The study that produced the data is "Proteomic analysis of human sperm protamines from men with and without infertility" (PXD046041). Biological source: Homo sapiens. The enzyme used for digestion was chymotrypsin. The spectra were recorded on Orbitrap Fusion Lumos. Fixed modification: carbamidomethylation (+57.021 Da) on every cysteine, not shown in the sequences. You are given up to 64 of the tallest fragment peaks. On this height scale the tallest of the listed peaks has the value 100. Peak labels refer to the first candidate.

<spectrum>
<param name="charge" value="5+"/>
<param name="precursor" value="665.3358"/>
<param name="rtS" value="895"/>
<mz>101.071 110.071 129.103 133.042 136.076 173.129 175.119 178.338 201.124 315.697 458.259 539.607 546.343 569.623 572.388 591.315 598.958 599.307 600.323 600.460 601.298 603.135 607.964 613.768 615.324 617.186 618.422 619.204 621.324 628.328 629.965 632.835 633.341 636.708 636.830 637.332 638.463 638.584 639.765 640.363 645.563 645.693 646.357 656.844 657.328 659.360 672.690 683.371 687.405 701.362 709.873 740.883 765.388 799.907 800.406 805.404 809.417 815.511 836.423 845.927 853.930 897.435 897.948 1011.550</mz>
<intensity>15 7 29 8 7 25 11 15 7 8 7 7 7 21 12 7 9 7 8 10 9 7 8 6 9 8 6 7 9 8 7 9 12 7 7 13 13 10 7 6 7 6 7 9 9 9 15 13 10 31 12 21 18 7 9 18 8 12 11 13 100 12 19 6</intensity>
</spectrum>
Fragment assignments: y1 +R = 175.12 | y5 = 572.39 | y7 +KD = 815.51 | y11²⁺ = 683.37 | y12²⁺ +D = 740.88 | y13²⁺ +E = 805.40 | y14²⁺ +P = 853.93 | y14³⁺ = 569.62 | b2 +TV = 201.12 | b4 +KE = 458.26 | b11²⁺ = 637.33 | b12²⁺ +Q = 701.36 | b13²⁺ +Q = 765.39 | b14³⁺ +S = 539.61 | b6-H2O = 640.36 | b11-H2O²⁺ = 628.33 | b14-H2O²⁺ = 799.91 | a2 = 173.13 | PEDCD internal = 617.19 | imm Q = 101.07 | imm C(cam) = 133.04 | b14-H2O²⁺ M+1 = 800.41
Hits:
  TVKETVCPRTTQQSPEDCDFKKDGLVKR 90%
Molecular formula: C139H232N42O48S2
Bond coverage: 12 of 27
From protein: Cathelicidin antimicrobial peptide (CAMP, P49913)
Location: 80-107
Taxon: Homo sapiens
Neutral mass: 3321.643 Da
Order not fixed by the main ion series: T1-V2, K3-E4, T5-T11, C18-K21, K22-D23, G24-K27